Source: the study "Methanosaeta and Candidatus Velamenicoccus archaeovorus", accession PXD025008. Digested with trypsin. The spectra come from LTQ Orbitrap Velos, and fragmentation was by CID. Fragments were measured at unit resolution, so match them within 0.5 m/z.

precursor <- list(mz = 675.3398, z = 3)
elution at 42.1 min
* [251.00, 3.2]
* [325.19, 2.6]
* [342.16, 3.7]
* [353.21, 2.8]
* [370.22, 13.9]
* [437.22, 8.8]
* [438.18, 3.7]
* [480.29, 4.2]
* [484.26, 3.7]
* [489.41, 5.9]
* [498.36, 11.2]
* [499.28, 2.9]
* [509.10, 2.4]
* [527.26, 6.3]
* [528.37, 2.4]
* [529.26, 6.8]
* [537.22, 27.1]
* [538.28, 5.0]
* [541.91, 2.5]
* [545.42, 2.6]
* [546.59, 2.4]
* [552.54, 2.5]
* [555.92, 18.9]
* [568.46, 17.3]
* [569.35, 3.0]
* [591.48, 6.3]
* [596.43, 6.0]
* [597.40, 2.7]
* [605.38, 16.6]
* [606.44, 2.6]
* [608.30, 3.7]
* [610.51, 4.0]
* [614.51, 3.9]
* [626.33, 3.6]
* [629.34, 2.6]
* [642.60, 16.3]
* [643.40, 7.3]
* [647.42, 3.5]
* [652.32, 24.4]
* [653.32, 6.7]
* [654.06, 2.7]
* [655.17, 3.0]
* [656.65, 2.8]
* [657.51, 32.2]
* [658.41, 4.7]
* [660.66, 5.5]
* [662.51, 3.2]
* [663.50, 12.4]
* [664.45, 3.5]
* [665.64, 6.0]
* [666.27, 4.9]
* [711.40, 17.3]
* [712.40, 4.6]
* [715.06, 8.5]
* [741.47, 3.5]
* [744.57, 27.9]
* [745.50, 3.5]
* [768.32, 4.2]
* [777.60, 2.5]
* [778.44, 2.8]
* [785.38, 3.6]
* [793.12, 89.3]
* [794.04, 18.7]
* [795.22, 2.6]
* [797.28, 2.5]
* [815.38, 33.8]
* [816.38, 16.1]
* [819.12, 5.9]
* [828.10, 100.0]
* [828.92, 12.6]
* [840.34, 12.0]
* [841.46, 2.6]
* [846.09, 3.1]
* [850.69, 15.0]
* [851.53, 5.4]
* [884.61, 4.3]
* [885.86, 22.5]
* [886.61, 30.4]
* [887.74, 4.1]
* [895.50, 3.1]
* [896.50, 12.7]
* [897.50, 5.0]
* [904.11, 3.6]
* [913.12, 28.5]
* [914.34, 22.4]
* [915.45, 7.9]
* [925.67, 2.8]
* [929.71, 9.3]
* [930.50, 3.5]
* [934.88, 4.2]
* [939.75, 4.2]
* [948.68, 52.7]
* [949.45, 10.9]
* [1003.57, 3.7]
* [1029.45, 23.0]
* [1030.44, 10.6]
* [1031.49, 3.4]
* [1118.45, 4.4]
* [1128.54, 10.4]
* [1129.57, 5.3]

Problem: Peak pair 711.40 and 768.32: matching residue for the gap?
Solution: Spacing 56.92 -> glycine (G), residue mass 57.02.

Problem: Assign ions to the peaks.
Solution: 480.29 is y4+; 537.22 is y5+ +G; 652.32 is y6+ +D; 815.38 is y7+ +Y; 1029.45 is y9+ +DV; 1128.54 is y10+ +V; 657.51 is y12++ +GK; 715.06 is y13++ +D; 828.10 is y15++ +PE; 913.12 is y17++ +GL; 948.68 is y18++ +A; 370.22 is b4+; 711.40 is b7+ +PED; 768.32 is b8+ +G; 896.50 is b9+ +K; 498.36 is b10++ +V; 605.38 is b12++ +DV; 744.57 is b14++ +YD; 353.21 is b4-NH3+; 555.92 is b11++ or y10-H2O++; 538.28 is y5+ 13C; 653.32 is y6+ 13C; 712.40 is b7+ 13C; 816.38 is y7+ 13C; 897.50 is b9+ 13C; 1030.44 is y9+ 13C; 1129.57 is y10+ 13C

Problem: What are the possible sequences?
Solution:
1) KAGLPEDGKVDVYDGFTGR - very strong

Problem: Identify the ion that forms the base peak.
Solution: It is y15++ at m/z 828.10: the last 15 residues (PEDGKVDVYDGFTGR), charge 2+.

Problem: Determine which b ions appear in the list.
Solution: b4, b7, b8, b9, b10, b12 and b14.

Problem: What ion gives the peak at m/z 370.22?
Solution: The ion b4+ gives the peak at m/z 370.22; it corresponds to the first 4 residues (KAGL), charge 1+.